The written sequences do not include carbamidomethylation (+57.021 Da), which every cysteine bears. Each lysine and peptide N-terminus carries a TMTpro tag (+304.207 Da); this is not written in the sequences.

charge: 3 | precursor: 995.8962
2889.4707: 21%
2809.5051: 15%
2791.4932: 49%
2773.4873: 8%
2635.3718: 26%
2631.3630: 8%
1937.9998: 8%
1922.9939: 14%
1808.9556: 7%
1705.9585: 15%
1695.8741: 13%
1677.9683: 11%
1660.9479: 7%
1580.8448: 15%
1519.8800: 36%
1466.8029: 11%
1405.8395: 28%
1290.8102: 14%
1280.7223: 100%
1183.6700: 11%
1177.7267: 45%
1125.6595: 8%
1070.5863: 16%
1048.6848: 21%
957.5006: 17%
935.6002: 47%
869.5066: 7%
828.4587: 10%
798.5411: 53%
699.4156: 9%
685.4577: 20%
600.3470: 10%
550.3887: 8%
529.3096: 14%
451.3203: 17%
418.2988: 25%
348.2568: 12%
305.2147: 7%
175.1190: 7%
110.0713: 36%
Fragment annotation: 110.0713 Imm-H; 175.1190 y1; 305.2147 whole tag; 418.2988 b1; 529.3096 y5; 600.3470 y6; 685.4577 b4; 699.4156 y7; 798.5411 b5; 828.4587 y8; 935.6002 b6; 957.5006 y9; 1048.6848 b7; 1070.5863 y10; 1177.7267 b8; 1183.6700 y11; 1280.7223 y12; 1290.8102 b9; 1405.8395 b10; 1466.8029 y13; 1519.8800 b11; 1580.8448 y14; 1677.9683 a12; 1695.8741 y15; 1705.9585 b12; 1808.9556 y16; 1937.9998 y17
Candidate: LPGLLHLEIDNWPLLEEVAPGSLR
Confidence: high
Competing matches: none in contention
Modifications: only the fixed ones
Share of listed intensity explained: 75%
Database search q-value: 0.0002
Neutral mass: 2984.667 Da

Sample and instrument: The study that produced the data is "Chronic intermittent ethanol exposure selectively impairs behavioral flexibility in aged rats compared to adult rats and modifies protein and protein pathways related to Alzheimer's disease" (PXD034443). Sample organism: Rattus norvegicus. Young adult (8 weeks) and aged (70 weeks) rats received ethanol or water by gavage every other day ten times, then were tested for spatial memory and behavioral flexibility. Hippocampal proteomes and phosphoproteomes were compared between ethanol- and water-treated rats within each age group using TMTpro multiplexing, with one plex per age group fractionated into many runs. Sample details: material: hippocampus; time: young adult (8 weeks old at start); tmt mix: ethanol gavage and water gavage rats; fraction: 11. The proteins underwent trypsin digestion. The experiment used Q Exactive HF as its mass spectrometer.